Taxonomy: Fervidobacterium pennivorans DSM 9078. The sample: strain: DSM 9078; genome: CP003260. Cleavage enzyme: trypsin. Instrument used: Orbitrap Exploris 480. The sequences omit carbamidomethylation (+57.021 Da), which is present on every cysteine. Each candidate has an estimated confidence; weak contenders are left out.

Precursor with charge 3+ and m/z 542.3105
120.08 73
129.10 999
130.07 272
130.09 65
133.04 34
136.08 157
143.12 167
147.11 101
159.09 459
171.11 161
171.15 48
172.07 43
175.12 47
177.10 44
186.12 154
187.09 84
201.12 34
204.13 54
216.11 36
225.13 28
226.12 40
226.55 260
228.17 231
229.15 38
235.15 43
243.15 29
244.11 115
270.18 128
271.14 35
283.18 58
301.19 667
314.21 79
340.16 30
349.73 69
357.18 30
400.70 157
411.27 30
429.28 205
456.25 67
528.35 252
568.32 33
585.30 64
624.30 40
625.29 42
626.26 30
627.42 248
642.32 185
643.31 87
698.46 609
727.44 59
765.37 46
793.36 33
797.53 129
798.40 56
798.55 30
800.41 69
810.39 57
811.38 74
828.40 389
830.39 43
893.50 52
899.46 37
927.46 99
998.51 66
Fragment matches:
* 147.11 = y1
* 204.13 = y2
* 301.19 = y3
* 429.28 = y4
* 528.35 = y5
* 627.42 = y6
* 314.21 = y6^2+
* 698.46 = y7
* 349.73 = y7^2+
* 797.53 = y8
* 186.12 = b2
* 243.15 = b3
* 456.25 = b5
* 585.30 = b6
* 642.32 = b7
* 828.40 = b8
* 927.46 = b9
* 998.51 = b10
* 129.10 = y1-H2O
* 130.09 = y1-NH3
* 283.18 = y3-H2O
* 411.27 = y4-H2O
* 225.13 = b3-H2O
* 226.12 = b3-NH3
* 340.16 = b4-NH3
* 624.30 = b7-H2O
* 625.29 = b7-NH3
* 810.39 = b8-H2O
* 811.38 = b8-NH3
* 800.41 = a8
* 143.12 = int VA-CO
* 171.11 = int VA
* 172.07 = int GN
* 216.11 = int GW-CO
* 228.17 = int VK
* 244.11 = int GW
* 270.18 = int VAV
* 271.14 = int GNV
* 159.09 = Imm-W
Possible identities:
- GKGNVEGWVAVVKPGK, probability 99%
Calculated monoisotopic mass: 1623.9097 Da
Precursor mass error: -0.0 ppm
Bond coverage: 13 of 15
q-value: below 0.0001
Order taken from the database: G1-K2, N4-V5